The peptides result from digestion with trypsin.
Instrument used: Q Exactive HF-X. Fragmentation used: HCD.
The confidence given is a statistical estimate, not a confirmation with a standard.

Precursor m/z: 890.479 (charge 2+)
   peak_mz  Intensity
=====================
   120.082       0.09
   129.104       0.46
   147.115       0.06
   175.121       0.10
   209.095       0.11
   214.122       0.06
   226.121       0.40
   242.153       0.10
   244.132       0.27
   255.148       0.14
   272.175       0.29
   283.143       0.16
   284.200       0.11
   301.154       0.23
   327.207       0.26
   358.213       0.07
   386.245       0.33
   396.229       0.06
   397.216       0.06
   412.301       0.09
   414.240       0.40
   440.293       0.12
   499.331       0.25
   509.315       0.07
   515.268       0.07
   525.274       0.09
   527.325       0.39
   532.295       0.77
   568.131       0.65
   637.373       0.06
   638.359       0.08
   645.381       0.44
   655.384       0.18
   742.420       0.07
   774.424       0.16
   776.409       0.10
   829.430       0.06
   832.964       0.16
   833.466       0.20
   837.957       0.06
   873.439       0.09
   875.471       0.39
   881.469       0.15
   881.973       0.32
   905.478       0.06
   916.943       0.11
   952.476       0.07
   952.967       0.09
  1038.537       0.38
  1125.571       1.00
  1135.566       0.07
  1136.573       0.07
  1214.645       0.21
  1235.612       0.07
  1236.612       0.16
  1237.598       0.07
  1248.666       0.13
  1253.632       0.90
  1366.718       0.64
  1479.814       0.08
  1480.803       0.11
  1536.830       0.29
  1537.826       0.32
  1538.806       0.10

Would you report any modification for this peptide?
No.

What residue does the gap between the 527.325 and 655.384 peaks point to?
Gap: 128.059 | Match: glutamine (Q) | Residue mass: 128.059

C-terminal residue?
Arginine [R].

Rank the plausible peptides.
DKGLLQSYTELPYPR (99%)

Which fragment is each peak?
175.121 (y1); 226.121 (b2-H2O); 242.153 (int(LQ)); 244.132 (b2); 255.148 (y2-NH3); 272.175 (y2); 283.143 (b3-H2O); 284.200 (int(GLL)); 301.154 (b3); 386.245 (a4); 396.229 (b4-H2O); 397.216 (b4-NH3); 414.240 (b4); 499.331 (a5); 509.315 (b5-H2O); 515.268 (y4-NH3); 527.325 (b5); 532.295 (y4); 637.373 (b6-H2O); 638.359 (b6-NH3); 645.381 (y5); 655.384 (b6); 742.420 (b7); 774.424 (y6); 832.964 (y14^2); 833.466 (y14^2 isotope); 875.471 (y7); 881.469 (precursor-H2O^2); 881.973 (precursor-NH3^2); 905.478 (b8); 1038.537 (y8); 1125.571 (y9); 1235.612 (y10-H2O); 1236.612 (y10-NH3); 1248.666 (b11); 1253.632 (y10); 1366.718 (y11); 1479.814 (y12); 1536.830 (y13); 1537.826 (y13 isotope)

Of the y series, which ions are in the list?
y1, y2, y4, y5, y6, y7, y8, y9, y10, y11, y12, y13 and y14.

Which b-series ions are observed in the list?
b2, b3, b4, b5, b6, b7, b8 and b11.

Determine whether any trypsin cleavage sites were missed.
Cleavage did not occur after K2; the total is 1.